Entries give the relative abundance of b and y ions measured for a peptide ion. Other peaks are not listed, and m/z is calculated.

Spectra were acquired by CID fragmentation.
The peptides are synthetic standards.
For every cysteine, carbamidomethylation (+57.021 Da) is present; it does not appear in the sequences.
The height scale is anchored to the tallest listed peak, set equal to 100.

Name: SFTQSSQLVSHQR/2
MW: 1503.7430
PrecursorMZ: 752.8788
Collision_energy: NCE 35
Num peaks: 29
235.108 2 b2
303.178 12 y2
336.155 3 b3
370.214 1 y6++
434.243 1 y7++
440.236 17 y3
464.214 1 b4
477.759 1 y8++
521.275 3 y9++
527.268 100 y4
551.246 3 b5
585.305 7 y10++
626.337 38 y5
635.829 57 y11++
638.278 2 b6
665.823 1 b12++
709.363 6 y12++
739.421 22 y6
766.337 2 b7
867.480 14 y7
879.421 9 b8
954.512 26 y8
978.489 10 b9
1041.544 31 y9
1065.521 3 b10
1169.602 7 y10
1202.580 7 b11
1270.650 3 y11
1330.639 6 b12

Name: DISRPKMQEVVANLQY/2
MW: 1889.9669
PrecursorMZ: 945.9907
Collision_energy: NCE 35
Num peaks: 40
310.140 5 y2
316.150 1 b3
423.224 3 y3
472.251 24 b4
478.753 1 b8++
537.267 3 y4
543.274 1 b9++
569.304 2 b5
592.808 4 b10++
608.304 9 y5
642.342 5 b11++
661.842 1 y11++
677.861 9 b12++
697.399 15 b6
707.372 8 y6
710.369 2 y12++
734.882 13 b13++
788.419 7 y13++
791.424 30 b14++
806.441 17 y7
828.440 9 b7
831.935 12 y14++
855.454 100 b15++
888.477 25 y15++
935.483 1 y8
956.498 11 b8
1063.542 3 y9
1085.541 23 b9
1184.609 46 b10
1194.582 3 y10
1283.678 71 b11
1322.677 1 y11
1354.715 37 b12
1419.730 9 y12
1468.758 15 b13
1575.831 1 y13
1581.842 18 b14
1662.863 1 y14
1709.900 1 b15
1775.947 1 y15

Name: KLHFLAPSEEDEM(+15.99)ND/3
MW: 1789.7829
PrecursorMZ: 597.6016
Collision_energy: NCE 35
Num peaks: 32
242.186 1 b2
248.088 7 y2
320.202 5 b5++
355.721 26 b6++
379.245 2 b3
395.123 3 y3
404.247 3 b7++
447.763 5 b8++
512.285 11 b9++
524.166 1 y4
526.314 2 b4
576.806 28 b10++
634.320 17 b11++
639.193 3 y5
639.398 3 b5
698.841 34 b12++
710.435 6 b6
768.235 2 y6
772.359 100 b13++
807.488 1 b7
829.380 44 b14++
831.851 2 y14++
894.520 1 b8
897.278 1 y7
984.310 1 y8
1023.562 1 b9
1081.363 4 y9
1152.400 1 y10
1152.605 1 b10
1265.484 1 y11
1267.632 1 b11
1396.674 1 b12

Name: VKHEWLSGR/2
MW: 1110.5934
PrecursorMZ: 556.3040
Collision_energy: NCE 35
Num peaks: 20
175.119 1 y1
228.171 10 b2
232.140 2 y2
319.172 6 y3
365.230 2 b3
374.193 1 y6++
397.221 1 b6++
432.257 7 y4
440.737 1 b7++
442.722 100 y7++
469.248 1 b8++
494.272 7 b4
506.770 12 y8++
618.336 22 y5
680.352 3 b5
747.378 24 y6
793.436 4 b6
880.468 1 b7
884.437 61 y7
937.489 2 b8

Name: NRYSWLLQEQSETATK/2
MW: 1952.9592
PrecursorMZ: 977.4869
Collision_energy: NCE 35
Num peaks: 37
319.198 20 y3
434.215 1 b3
447.214 41 y8++
511.243 2 y9++
521.247 30 b4
531.280 7 b8++
549.288 3 y5
567.786 4 y10++
624.328 1 y11++
636.320 2 y6
659.831 8 b10++
703.347 3 b11++
707.326 6 b5
717.367 17 y12++
764.378 9 y7
818.392 41 b13++
820.410 15 b6
842.415 100 y14++
853.910 6 b14++
893.421 13 y8
904.434 50 b15++
920.465 13 y15++
933.494 28 b7
1021.480 15 y9
1061.553 6 b8
1134.564 2 y10
1190.595 2 b9
1247.648 3 y11
1318.654 1 b10
1405.686 5 b11
1433.727 33 y12
1520.759 2 y13
1534.729 1 b12
1635.776 6 b13
1683.822 1 y14
1706.813 1 b14
1807.861 19 b15

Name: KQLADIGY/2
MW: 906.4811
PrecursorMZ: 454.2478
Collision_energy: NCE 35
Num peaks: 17
182.081 45 y1
221.145 2 b4++
239.103 66 y2
257.161 3 b2
278.658 1 b5++
335.200 1 b6++
352.187 22 y3
363.711 7 b7++
370.245 26 b3
441.282 24 b4
467.214 15 y4
538.251 27 y5
556.309 29 b5
651.335 12 y6
669.393 100 b6
726.414 92 b7
779.393 1 y7

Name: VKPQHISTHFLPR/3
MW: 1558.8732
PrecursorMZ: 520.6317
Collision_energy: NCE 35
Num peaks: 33
175.119 1 y1
193.132 1 y3++
227.145 1 b4++
228.171 4 b2
266.666 1 y4++
272.172 1 y2
325.223 1 b3
335.195 1 y5++
352.216 1 b6++
385.256 1 y3
395.732 1 b7++
429.235 1 y7++
446.256 1 b8++
453.282 1 b4
485.777 1 y8++
514.785 2 b9++
532.324 2 y4
554.307 4 y9++
588.320 1 b10++
590.341 1 b5
618.336 1 y10++
644.862 1 b11++
666.862 100 y11++
669.383 1 y5
693.388 1 b12++
703.425 1 b6
770.431 1 y6
790.457 1 b7
857.463 2 y7
891.505 1 b8
970.547 1 y8
1028.564 1 b9
1107.606 1 y9

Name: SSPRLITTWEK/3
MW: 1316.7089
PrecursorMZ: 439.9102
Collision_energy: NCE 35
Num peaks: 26
147.113 20 y1
175.071 52 b2
214.616 1 b4++
231.621 1 y3++
271.158 1 b5++
272.124 1 b3
276.155 2 y2
282.145 4 y4++
327.700 21 b6++
332.669 15 y5++
378.224 6 b7++
389.211 2 y6++
428.225 100 b4
445.753 1 y7++
462.235 8 y3
521.788 1 b9++
523.803 3 y8++
541.309 5 b5
563.282 39 y4
586.309 3 b10++
615.846 8 y10++
654.393 6 b6
664.330 49 y5
755.441 1 b7
777.414 1 y6
890.498 1 y7

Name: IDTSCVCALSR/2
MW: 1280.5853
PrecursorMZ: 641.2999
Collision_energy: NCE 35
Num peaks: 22
229.118 8 b2
262.151 19 y2
330.166 8 b3
353.189 3 y6++
375.235 17 y3
417.198 18 b4
433.205 10 y7++
446.272 21 y4
476.721 8 y8++
527.244 61 y9++
577.229 100 b5
606.303 83 y5
676.297 18 b6
705.371 36 y6
836.328 8 b7
865.402 35 y7
907.365 7 b8
952.434 30 y8
1020.449 30 b9
1053.482 27 y9
1107.481 8 b10
1168.509 6 y10

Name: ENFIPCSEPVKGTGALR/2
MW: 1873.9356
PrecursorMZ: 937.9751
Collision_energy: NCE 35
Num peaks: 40
288.203 1 y2
359.240 1 y3
391.161 12 b3
401.251 1 y8++
416.262 1 y4
449.777 1 y9++
504.245 2 b4
514.298 1 y10++
517.309 1 y5
557.814 1 y11++
574.331 8 y6
601.298 1 b5
637.830 2 y12++
686.356 88 y13++
702.426 5 y7
730.348 1 b13++
742.898 9 y14++
761.329 1 b6
794.377 1 b15++
801.494 1 y8
816.432 6 y15++
848.361 1 b7
850.919 1 b16++
873.454 4 y16++
898.547 25 y9
977.403 1 b8
1027.589 5 y10
1074.456 1 b9
1114.621 7 y11
1173.525 1 b10
1274.652 3 y12
1301.620 1 b11
1358.641 1 b12
1371.705 100 y13
1459.689 1 b13
1484.789 1 y14
1516.710 1 b14
1587.747 1 b15
1631.857 1 y15
1700.831 1 b16

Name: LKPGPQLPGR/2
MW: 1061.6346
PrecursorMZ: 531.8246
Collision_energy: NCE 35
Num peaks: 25
175.119 1 y1
232.140 1 y2
242.186 6 b2
285.672 1 y5++
311.190 1 b6++
329.193 2 y3
334.198 5 y6++
339.239 1 b3
362.709 1 y7++
396.261 1 b4
411.235 100 y8++
416.258 1 b8++
442.277 1 y4
444.769 1 b9++
475.283 3 y9++
493.313 1 b5
570.336 1 y5
621.372 1 b6
667.389 3 y6
724.410 3 y7
734.456 1 b7
821.463 49 y8
831.509 1 b8
888.530 1 b9
949.558 1 y9

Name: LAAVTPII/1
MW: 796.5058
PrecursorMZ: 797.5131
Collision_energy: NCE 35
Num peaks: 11
245.186 2 y2
256.166 3 b3
342.239 100 y3
355.234 3 b4
443.286 69 y4
456.282 92 b5
542.355 10 y5
553.334 7 b6
613.392 11 y6
666.419 80 b7
684.429 2 y7